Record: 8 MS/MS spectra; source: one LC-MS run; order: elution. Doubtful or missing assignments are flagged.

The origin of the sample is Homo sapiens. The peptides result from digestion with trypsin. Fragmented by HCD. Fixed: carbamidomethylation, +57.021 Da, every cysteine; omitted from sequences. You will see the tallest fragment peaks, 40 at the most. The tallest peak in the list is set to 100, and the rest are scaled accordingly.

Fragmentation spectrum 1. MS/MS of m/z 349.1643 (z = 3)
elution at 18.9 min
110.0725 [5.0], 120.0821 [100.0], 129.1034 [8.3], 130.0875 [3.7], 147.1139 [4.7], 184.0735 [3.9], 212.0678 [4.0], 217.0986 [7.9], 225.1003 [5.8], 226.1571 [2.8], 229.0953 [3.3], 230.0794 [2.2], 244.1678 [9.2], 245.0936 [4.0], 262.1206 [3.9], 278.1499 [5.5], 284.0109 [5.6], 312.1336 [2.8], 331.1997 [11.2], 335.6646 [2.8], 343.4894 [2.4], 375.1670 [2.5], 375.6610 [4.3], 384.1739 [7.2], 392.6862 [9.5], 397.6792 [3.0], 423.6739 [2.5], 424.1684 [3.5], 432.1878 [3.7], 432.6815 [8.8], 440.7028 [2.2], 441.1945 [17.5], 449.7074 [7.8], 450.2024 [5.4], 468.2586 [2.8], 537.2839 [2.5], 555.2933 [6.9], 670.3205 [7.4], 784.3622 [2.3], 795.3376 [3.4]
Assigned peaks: 147.1139 (y1 +K) | 244.1678 (y2 +P) | 331.1997 (y3 +S) | 468.2586 (y4 +H) | 555.2933 (y5 +S) | 278.1499 (y5^2) | 670.3205 (y6 +D) | 335.6646 (y6^2) | 784.3622 (y7 +N) | 392.6862 (y7^2) | 449.7074 (y8^2 +N) | 262.1206 (b2 +FN) | 129.1034 (y1-18) | 130.0875 (y1-17) | 226.1571 (y2-18) | 537.2839 (y5-18) | 384.1739 (y7-17^2) | 440.7028 (y8-18^2) | 441.1945 (y8-17^2) | 245.0936 (b2-17) | 343.4894 (precursor-17^3) | 225.1003 (SH internal) | 229.0953 (NN internal) | 230.0794 (ND internal) | 312.1336 (SHS internal) | 110.0725 (imm H) | 120.0821 (imm F)
Possible sequences:
#1 FNNDSHSPK (confidence 0.99)

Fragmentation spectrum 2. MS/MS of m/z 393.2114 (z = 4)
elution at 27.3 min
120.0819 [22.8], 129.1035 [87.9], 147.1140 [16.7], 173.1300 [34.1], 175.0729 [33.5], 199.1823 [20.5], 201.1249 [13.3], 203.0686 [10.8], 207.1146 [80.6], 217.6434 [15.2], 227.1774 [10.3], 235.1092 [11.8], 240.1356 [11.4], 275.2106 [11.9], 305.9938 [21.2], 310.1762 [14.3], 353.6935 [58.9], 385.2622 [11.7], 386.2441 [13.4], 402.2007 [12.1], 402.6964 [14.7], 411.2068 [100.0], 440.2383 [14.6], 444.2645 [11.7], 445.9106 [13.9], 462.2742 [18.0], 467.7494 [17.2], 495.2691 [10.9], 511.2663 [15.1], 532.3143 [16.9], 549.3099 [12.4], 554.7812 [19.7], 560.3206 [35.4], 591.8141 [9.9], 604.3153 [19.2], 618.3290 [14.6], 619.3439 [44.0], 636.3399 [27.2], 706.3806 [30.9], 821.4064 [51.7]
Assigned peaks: 147.1140 (y1 +K) | 275.2106 (y2 +K) | 532.3143 (y4 +EQ) | 619.3439 (y5 +S) | 310.1762 (y5^2) | 706.3806 (y6 +S) | 353.6935 (y6^2) | 821.4064 (y7 +D) | 411.2068 (y7^2) | 467.7494 (y8^2 +I) | 511.2663 (y9^2 +S) | 554.7812 (y10^2 +S) | 604.3153 (y11^2 +V) | 445.9106 (y12^3 +K) | 235.1092 (b2 +SF) | 462.2742 (b4 +KV) | 549.3099 (b5 +S) | 636.3399 (b6 +S) | 129.1035 (y1-18) | 386.2441 (y3-17) | 402.2007 (y7-18^2) | 402.6964 (y7-17^2) | 444.2645 (b4-18) | 618.3290 (b6-18) | 207.1146 (a2) | 173.1300 (SI-28 internal) | 175.0729 (SS internal) | 201.1249 (SI internal) | 203.0686 (DS internal) | 120.0819 (imm F)
Possible sequences:
#1 SFKVSSIDSSEQKK (confidence 0.99)

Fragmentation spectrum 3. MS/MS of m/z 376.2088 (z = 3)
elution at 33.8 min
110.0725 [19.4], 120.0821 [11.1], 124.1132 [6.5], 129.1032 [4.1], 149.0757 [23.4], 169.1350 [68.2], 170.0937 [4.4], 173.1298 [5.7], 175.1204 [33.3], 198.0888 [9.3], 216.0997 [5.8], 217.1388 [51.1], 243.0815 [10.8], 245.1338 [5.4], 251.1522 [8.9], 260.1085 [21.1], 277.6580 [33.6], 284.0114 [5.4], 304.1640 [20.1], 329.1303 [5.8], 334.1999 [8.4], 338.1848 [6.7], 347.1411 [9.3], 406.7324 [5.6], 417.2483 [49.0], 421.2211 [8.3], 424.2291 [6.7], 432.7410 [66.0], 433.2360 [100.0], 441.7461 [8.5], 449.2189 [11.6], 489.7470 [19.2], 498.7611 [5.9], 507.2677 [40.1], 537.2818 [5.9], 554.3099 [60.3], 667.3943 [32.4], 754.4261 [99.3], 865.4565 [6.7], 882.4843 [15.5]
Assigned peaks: 175.1204 (y1 +R) | 304.1640 (y2 +Q(+0.98)) | 417.2483 (y3 +L) | 554.3099 (y4 +H) | 277.6580 (y4^2) | 667.3943 (y5 +L) | 334.1999 (y5^2) | 754.4261 (y6 +S) | 882.4843 (y7 +Q) | 441.7461 (y7^2) | 507.2677 (y8^2 +M) | 245.1338 (b2 +IM) | 537.2818 (y4-17) | 865.4565 (y7-17) | 432.7410 (y7-18^2) | 433.2360 (y7-17^2) | 217.1388 (a2) | 198.0888 (QS-18 internal) | 216.0997 (QS internal) | 251.1522 (LH internal) | 260.1085 (MQ internal) | 329.1303 (MQS-18 internal) | 338.1848 (SLH internal) | 347.1411 (MQS internal) | 110.0725 (imm H)
Possible sequences:
#1 IMQSLHLQ(+0.98)R (confidence 0.99)

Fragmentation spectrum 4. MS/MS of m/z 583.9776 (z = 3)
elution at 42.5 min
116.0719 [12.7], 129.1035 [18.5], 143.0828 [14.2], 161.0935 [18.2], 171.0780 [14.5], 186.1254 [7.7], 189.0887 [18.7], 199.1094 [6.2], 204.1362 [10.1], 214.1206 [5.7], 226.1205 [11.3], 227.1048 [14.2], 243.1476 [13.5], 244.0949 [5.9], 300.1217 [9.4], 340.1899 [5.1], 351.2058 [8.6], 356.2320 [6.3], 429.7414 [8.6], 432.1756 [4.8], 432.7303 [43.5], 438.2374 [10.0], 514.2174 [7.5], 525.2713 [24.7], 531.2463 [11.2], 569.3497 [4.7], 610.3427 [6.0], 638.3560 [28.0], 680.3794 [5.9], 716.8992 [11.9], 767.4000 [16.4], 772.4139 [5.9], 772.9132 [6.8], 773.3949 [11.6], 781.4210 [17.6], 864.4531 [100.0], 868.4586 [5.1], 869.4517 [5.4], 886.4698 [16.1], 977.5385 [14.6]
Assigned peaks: 204.1362 (y2 +GK) | 351.2058 (y3 +F) | 438.2374 (y4 +S) | 525.2713 (y5 +S) | 638.3560 (y6 +L) | 767.4000 (y7 +E) | 864.4531 (y8 +P) | 432.7303 (y8^2) | 977.5385 (y9 +L) | 610.3427 (y11^2 +NK) | 716.8992 (y13^2 +NV) | 781.4210 (y14^2 +E) | 189.0887 (b2 +ST) | 432.1756 (b4 +EN) | 531.2463 (b5 +V) | 886.4698 (b8 +NKL) | 129.1035 (y1-18) | 186.1254 (y2-18) | 772.4139 (y14-18^2) | 772.9132 (y14-17^2) | 171.0780 (b2-18) | 300.1217 (b3-18) | 514.2174 (b5-17) | 868.4586 (b8-18) | 869.4517 (b8-17) | 161.0935 (a2) | 199.1094 (PE-28 internal) | 214.1206 (NV internal) | 227.1048 (PE internal) | 243.1476 (NK internal) | 244.0949 (EN internal) | 340.1899 (LPE internal) | 356.2320 (NKL internal)
Possible sequences:
#1 STENVNKLPELSSFGK (confidence 0.99)

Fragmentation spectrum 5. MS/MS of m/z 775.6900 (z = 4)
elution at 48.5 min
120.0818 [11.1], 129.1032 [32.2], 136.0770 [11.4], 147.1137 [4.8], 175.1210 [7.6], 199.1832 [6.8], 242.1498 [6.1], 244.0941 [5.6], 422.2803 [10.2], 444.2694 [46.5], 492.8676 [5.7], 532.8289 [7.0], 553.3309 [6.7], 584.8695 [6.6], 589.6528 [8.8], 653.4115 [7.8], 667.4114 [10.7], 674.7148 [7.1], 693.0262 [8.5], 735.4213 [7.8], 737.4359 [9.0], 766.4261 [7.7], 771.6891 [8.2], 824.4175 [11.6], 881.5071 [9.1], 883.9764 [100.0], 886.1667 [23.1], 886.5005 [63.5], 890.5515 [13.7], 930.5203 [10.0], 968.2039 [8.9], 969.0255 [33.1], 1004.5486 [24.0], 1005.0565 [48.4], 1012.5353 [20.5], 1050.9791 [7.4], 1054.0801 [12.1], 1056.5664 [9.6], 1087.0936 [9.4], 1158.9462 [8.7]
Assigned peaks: 175.1210 (y1 +R) | 553.3309 (y4 +HLQ) | 881.5071 (y7 +QSL) | 1012.5353 (y8 +M) | 883.9764 (y15^2) | 589.6528 (y15^3) | 969.0255 (y17^2 +GL) | 1004.5486 (y18^2 +A) | 1054.0801 (y19^2 +V) | 886.1667 (y24^3) | 444.2694 (b4) | 737.4359 (b7 +PPV) | 667.4114 (b13^2) | 735.4213 (y6-18) | 242.1498 (LQ internal) | 422.2803 (PPVK internal) | 886.5005 (y24^3 M+1) | 1005.0565 (y18^2 M+1)
Possible sequences:
#1 KALMPPVKQVAGLPNNSTKIMQSLHLQR (confidence 0.90)

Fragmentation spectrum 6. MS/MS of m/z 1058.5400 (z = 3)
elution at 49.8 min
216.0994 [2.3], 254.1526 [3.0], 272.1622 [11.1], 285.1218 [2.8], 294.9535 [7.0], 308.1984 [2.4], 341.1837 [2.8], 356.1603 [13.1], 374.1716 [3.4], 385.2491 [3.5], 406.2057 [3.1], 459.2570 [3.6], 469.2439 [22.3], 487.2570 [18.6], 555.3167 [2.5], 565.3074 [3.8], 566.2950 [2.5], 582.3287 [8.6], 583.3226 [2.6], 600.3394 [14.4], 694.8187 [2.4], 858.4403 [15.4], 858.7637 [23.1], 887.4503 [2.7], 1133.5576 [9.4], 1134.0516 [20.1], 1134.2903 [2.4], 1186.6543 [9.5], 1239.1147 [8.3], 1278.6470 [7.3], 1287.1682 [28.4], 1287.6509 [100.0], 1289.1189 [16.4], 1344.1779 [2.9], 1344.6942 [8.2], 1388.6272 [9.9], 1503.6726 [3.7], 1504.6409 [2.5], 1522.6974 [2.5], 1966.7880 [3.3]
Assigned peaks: 406.2057 (y4) | 887.4503 (y8) | 1388.6272 (y12) | 694.8187 (y12^2) | 1503.6726 (y13 +N(+0.98)) | 1134.0516 (y21^2) | 1239.1147 (y23^2 +PL) | 1287.6509 (y24^2 +P) | 1344.1779 (y25^2 +L) | 487.2570 (b5) | 600.3394 (b6 +L) | 1278.6470 (y24-18^2) | 469.2439 (b5-18) | 582.3287 (b6-18) | 583.3226 (b6-17) | 459.2570 (a5) | 216.0994 (SQ internal) | 254.1526 (SAL-18 internal) | 272.1622 (SAL internal) | 308.1984 (LPP internal) | 374.1716 (SQSA internal)
Possible sequences:
#1 ISQSALPPLPGSPAIQIN(+0.98)GEWETHKDSSGR (confidence 0.90)

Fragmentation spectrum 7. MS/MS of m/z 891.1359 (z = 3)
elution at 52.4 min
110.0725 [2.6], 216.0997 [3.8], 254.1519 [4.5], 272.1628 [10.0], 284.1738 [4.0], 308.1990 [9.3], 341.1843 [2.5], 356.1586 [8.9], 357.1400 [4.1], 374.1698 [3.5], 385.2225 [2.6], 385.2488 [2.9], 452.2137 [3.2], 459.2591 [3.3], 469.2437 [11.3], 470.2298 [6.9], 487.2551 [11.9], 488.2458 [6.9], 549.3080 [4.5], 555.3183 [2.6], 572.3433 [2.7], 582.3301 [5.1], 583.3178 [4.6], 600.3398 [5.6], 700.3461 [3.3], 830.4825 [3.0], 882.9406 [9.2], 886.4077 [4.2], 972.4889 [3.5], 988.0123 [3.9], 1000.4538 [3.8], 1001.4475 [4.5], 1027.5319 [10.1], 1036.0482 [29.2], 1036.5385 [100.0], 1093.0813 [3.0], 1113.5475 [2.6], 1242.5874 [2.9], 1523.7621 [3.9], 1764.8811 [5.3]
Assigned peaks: 284.1738 (y2 +HK) | 385.2225 (y3 +T) | 700.3461 (y5 +WE) | 886.4077 (y7 +GE) | 1000.4538 (y8 +N) | 1113.5475 (y9 +I) | 1242.5874 (y10 +Q(+0.98)) | 1523.7621 (y13 +PAI) | 1764.8811 (y16 +PGS) | 882.9406 (y16^2) | 988.0123 (y18^2 +PL) | 1036.5385 (y19^2 +P) | 1093.0813 (y20^2 +L) | 487.2551 (b5) | 600.3398 (b6 +L) | 1027.5319 (y19-18^2) | 469.2437 (b5-18) | 470.2298 (b5-17) | 582.3301 (b6-18) | 583.3178 (b6-17) | 459.2591 (a5) | 572.3433 (a6) | 216.0997 (SQ internal) | 254.1519 (SAL-18 internal) | 272.1628 (SAL internal) | 308.1990 (LPP internal) | 374.1698 (SQSA internal) | 549.3080 (PPLPGS internal) | 110.0725 (imm H)
Possible sequences:
#1 ISQSALPPLPGSPAIQ(+0.98)INGEWETHK (confidence 0.55)
#2 ISQSALPPLPGSPAIQIN(+0.98)GEWETHK (confidence 0.40)

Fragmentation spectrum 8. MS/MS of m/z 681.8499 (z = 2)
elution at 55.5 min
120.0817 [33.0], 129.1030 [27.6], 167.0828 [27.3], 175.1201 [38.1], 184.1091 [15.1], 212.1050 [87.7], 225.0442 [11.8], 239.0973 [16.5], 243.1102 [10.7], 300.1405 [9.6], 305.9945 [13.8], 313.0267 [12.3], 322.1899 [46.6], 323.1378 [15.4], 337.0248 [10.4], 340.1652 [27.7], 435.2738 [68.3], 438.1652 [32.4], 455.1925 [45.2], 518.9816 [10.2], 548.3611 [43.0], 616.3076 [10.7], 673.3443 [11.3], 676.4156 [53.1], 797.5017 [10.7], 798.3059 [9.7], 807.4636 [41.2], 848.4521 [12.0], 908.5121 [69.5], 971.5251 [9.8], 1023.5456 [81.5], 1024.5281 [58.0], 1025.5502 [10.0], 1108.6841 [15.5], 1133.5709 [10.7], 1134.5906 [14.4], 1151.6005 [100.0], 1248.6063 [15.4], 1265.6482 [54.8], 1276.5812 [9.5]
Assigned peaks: 175.1201 (y1 +R) | 322.1899 (y2 +F) | 435.2738 (y3 +L) | 548.3611 (y4 +I) | 676.4156 (y5 +Q) | 807.4636 (y6 +M) | 908.5121 (y7 +T) | 1023.5456 (y8 +D) | 1151.6005 (y9 +Q) | 1265.6482 (y10 +N) | 212.1050 (b2 +PN) | 340.1652 (b3 +Q) | 455.1925 (b4 +D) | 1248.6063 (y10-17) | 323.1378 (b3-17) | 438.1652 (b4-17) | 184.1091 (a2) | 673.3443 (precursor-17^2) | 243.1102 (NQ internal) | 120.0817 (imm F)
Possible sequences:
#1 PNQDTMQILFR (confidence 0.99)